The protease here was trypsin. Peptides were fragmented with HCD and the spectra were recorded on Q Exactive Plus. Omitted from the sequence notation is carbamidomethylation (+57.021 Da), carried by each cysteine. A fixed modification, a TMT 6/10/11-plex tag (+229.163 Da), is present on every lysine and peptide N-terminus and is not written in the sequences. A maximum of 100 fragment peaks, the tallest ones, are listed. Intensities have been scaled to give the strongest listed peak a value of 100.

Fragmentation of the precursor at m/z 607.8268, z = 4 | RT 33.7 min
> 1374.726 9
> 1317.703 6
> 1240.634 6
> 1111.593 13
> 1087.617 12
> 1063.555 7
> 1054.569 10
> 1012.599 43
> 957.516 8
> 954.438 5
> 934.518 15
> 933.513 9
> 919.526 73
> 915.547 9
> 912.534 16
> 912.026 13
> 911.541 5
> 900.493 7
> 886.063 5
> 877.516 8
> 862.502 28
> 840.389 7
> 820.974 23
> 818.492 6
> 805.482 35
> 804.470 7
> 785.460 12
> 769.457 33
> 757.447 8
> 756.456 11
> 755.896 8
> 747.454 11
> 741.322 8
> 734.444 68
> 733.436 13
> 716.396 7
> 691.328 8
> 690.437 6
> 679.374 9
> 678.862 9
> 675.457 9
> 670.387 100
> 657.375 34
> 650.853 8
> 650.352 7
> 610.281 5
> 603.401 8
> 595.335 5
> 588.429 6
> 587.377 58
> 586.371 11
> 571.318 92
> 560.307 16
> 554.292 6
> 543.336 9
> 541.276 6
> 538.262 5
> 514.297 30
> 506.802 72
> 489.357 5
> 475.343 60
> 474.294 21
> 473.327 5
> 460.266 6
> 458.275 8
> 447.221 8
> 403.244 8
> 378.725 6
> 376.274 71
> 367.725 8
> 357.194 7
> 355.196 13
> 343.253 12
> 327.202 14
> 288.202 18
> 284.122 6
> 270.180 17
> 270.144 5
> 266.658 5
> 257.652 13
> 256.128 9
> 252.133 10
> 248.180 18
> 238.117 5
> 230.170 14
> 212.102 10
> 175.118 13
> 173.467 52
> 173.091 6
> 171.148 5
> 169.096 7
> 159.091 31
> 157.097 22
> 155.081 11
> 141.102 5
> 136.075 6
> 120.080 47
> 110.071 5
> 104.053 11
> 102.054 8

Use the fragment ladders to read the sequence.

From precursor m/z 607.8268 and charge 4+, the neutral mass comes to 2427.278 Da.

Reading the y ions from the C-terminus, with water plus a proton (19.018) as the start:
y1 175.118: +156.100 = R
y2 288.202: +113.084 = L/I
y4 514.297: +226.095 = a gap that may be E + P (this step gives no order)
y5 571.318: +57.021 = G
y6 670.387: +99.069 = V
y7 769.457: +99.070 = V
y8 900.493: +131.036 = M
y9 957.516: +57.023 = G
y10 1054.569: +97.053 = P
y11 1111.593: +57.024 = G
y12 1240.634: +129.041 = E
What is left from the last y ion to MH+: 1187.65 = a stretch of undetermined residues

In the b series, reading runs from the N-terminus and begins at a proton (1.007):
b1 343.253: +342.246 = L/I with the terminal +229.16
b2 474.294: +131.041 = M
b3 587.377: +113.083 = L/I
b4 734.444: +147.067 = F
b5 805.482: +71.038 = A
b6 862.502: +57.020 = G
b7 919.526: +57.024 = G
b9 1087.617: +168.091 = a gap that may be A + P (this step gives no order)
b11 1317.703: +230.086 = a gap that may be E + T (this step gives no order)
b12 1374.726: +57.023 = G

Joining the ladders at b 1087.617 and y 1240.634: 101.04 = T

Partial sequence: LMLFAGG[168.091]TEGPGMVVG[226.095]LR. L is written for L/I.

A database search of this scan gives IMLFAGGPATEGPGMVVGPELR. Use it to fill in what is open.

168.091: PA, 168.090 by calculation
226.095: PE, 226.095 by calculation
The whole peptide comes to 2427.286 Da, against 2427.278 measured.

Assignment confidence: 0.99
Labelled peaks:
* 670.387 = y6
* 571.318 = y5
* 919.526 = b7
* 734.444 = b4
* 587.377 = b3
* 120.080 = imm F
* 805.482 = b5
* 769.457 = y7
* 514.297 = y4
* 862.502 = b6
* 157.097 = internal VG
* 474.294 = b2
* 288.202 = y2
* 230.170 = tag ion
* 175.118 = y1
* 1111.593 = y11
* 257.652 = y4^2+
* 343.253 = b1
* 1087.617 = b9
* 155.081 = internal GP
* 104.053 = imm M
* 1054.569 = y10
* 252.133 = internal PAT-18
* 212.102 = internal GGP
* 1374.726 = b12
* 102.054 = imm E
* 957.516 = y9
* 169.096 = internal PA
* 900.493 = y8
* 173.091 = internal AT
* 1317.703 = b11
* 284.122 = internal EGP
* 541.276 = internal PGMVVG
* 1240.634 = y12
* 554.292 = y5-17
* 141.102 = internal PA-28
* 270.144 = internal PAT
Further peaks fit a co-eluting peptide: EAINVEEAFQVIAR (3+), giving b3 543.336, b4 657.375, y6 733.436, y7 804.470, y8 933.513